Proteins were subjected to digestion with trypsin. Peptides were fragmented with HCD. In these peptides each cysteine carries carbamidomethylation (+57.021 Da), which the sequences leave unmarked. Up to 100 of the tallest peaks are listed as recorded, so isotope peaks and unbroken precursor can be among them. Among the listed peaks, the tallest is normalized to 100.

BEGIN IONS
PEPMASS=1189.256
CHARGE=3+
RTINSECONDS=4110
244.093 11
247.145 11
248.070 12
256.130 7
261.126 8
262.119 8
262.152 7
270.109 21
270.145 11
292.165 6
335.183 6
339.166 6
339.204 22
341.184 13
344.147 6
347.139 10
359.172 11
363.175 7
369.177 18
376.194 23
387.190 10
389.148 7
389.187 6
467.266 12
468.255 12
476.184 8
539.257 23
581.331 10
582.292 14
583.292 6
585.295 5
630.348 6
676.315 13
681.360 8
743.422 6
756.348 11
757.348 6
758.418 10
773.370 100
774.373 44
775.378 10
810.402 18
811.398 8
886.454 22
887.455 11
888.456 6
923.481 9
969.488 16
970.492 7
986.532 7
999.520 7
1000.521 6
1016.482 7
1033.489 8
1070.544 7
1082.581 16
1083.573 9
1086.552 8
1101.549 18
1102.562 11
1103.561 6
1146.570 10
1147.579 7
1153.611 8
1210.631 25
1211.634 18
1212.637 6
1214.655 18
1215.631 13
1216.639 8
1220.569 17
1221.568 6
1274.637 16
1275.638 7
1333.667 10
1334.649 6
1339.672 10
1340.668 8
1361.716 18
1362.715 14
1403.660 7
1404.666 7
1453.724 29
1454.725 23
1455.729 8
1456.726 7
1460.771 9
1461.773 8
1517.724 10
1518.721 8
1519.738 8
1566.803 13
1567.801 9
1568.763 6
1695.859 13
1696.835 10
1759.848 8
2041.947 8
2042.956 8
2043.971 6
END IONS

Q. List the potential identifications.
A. KYPQLQDLDLFVSCVEINEGALM(ox)LPHYNSR
Confidence: 99%

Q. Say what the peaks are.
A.
262.152 → y2
376.194 → y3
539.257 → y4
676.315 → y5
773.370 → y6
387.190 → y6++
886.454 → y7
1033.489 → y8
1146.570 → y9
1274.637 → y11
1403.660 → y12
1517.724 → y13
1759.848 → y15
292.165 → b2
758.418 → b6
986.532 → b8
1101.549 → b9
1214.655 → b10
1361.716 → b11
681.360 → b11++
1460.771 → b12
359.172 → y3-NH3
261.126 → y4-H2O++
756.348 → y6-NH3
1016.482 → y8-NH3
1082.581 → y9-CH4SO
1153.611 → y10-CH4SO
1210.631 → y11-CH4SO
1339.672 → y12-CH4SO
1453.724 → y13-CH4SO
1566.803 → y14-CH4SO
969.488 → b8-NH3
244.093 → QD internal
247.145 → FV internal
248.070 → SC internal
339.204 → PQL internal
344.147 → DLD internal
347.139 → VSC internal
389.148 → CVE internal
389.187 → GALM(ox) internal
476.184 → SCVE internal
582.292 → PQLQD internal
583.292 → PQLQD internal 13C
757.348 → y6-NH3 13C
774.373 → y6 13C
775.378 → y6 13C2
887.455 → y7 13C
888.456 → y7 13C2
970.492 → b8-NH3 13C
1102.562 → b9 13C
1103.561 → b9 13C2
1147.579 → y9 13C
1211.634 → y11-CH4SO 13C
1212.637 → y11-CH4SO 13C2
1275.638 → y11 13C
1340.668 → y12-CH4SO 13C
1362.715 → b11 13C
1404.666 → y12 13C
1454.725 → y13-CH4SO 13C
1455.729 → y13-CH4SO 13C2
1456.726 → y13-CH4SO 13C3
1461.773 → b12 13C
1518.721 → y13 13C
1567.801 → y14-CH4SO 13C

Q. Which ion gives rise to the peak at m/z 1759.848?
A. At m/z 1759.848: y15, corresponding to the last 15 residues (EINEGALMLPHYNSR), charge 1+.

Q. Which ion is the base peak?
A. Peak m/z 773.370 -> y6: the last 6 residues (PHYNSR), charge 1+.